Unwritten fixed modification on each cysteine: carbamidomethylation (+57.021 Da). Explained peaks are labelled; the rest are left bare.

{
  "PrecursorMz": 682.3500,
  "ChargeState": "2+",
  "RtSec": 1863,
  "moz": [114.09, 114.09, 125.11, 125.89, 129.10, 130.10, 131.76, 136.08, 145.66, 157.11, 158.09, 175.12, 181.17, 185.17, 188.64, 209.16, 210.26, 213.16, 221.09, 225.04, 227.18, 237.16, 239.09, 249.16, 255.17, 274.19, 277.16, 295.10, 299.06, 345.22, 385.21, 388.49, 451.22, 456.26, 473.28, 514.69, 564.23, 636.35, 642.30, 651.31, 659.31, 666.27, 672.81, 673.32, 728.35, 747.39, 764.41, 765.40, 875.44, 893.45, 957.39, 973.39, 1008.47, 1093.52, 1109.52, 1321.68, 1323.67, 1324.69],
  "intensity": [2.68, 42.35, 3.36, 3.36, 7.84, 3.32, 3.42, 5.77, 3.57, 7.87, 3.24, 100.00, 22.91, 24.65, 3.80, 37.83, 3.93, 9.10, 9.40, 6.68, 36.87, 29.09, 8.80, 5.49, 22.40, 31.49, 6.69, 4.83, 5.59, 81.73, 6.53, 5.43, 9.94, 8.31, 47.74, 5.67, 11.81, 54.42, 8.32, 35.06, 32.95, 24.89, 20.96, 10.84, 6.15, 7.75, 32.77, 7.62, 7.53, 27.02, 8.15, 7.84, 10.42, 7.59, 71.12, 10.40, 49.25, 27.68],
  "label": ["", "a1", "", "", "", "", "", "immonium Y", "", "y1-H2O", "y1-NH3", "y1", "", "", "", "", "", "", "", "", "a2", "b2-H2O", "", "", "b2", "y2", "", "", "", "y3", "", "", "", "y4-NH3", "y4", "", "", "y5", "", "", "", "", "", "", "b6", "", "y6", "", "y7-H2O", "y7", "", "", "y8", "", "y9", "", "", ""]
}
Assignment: [Acetyl]-VLTDEQYQAVR (very strong, 99%)
Elemental formula: C59H94N16O21
Monoisotopic mass: 1362.6779 Da
Mass error: +5.5 ppm
Protein: Apoptosis-associated speck-like protein containing a CARD (PYCARD, Q9ULZ3)
Position in protein: 140-150
Precursor neutral mass: 1362.685 Da
Residues the ladder does not order: V1-L2

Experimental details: Origin (species): Homo sapiens. Digested with trypsin. Precursor fragmentation: HCD.